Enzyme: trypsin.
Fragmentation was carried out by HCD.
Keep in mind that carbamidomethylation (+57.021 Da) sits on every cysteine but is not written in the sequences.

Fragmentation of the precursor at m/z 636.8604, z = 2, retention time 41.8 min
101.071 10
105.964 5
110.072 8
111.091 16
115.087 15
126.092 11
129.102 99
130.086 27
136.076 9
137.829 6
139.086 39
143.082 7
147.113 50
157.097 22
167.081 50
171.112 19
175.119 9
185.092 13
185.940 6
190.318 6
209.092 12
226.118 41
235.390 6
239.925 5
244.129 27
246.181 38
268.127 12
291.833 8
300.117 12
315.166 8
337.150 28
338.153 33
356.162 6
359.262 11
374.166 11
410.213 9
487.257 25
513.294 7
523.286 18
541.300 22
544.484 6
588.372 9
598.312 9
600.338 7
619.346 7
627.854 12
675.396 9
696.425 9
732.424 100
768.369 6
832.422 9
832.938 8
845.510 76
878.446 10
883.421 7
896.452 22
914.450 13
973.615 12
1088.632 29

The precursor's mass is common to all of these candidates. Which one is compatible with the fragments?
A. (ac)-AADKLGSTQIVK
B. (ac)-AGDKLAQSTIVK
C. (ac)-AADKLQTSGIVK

A
Count of matched b and y ions: 14 for A, 6 for B and 11 for C.

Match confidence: almost certain
Peak assignments:
immonium Q: 101.071
y1-18: 129.102
y1-17: 130.086
y1: 147.113
a2: 157.097
b2-18: 167.081
internal LG: 171.112
b2: 185.092
internal DK: 244.129
y2: 246.181
b3: 300.117
internal ADK: 315.166
y3: 359.262
internal GSTQ: 374.166
b5-18: 523.286
b5: 541.300
y5: 588.372
b6: 598.312
prec-18^2: 627.854
y6: 675.396
y7: 732.424
y8: 845.510
b9-18: 896.452
b9: 914.450
y9: 973.615
y10: 1088.632